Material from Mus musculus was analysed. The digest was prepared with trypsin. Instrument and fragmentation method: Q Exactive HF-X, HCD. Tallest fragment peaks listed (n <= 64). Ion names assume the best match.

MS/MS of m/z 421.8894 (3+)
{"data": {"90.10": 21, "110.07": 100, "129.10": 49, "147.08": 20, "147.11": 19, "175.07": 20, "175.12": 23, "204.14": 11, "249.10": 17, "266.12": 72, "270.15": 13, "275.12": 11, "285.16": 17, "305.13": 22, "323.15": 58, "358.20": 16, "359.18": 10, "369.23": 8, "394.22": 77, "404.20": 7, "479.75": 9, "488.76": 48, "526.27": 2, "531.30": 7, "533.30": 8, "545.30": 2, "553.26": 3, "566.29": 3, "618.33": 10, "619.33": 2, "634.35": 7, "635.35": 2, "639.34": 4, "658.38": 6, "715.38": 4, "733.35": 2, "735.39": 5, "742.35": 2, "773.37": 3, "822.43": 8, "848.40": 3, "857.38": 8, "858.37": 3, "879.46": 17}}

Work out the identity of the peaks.
147.11 y1 +K
204.14 y2 +G
533.30 y5 +SNK
634.35 y6 +T
735.39 y7 +T
822.43 y8 +S
879.46 y9 +G
488.76 y10++ +P
545.30 y11++ +L
175.07 b2 +SS
129.10 y1-H2O
479.75 y10-H2O++
270.15 b3-H2O
147.08 a2

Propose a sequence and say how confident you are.
SSLPGSTTSNKGK [confident]

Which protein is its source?
Trinucleotide repeat-containing gene 6B protein (Tnrc6b, Q8BKI2), residues 266 to 278.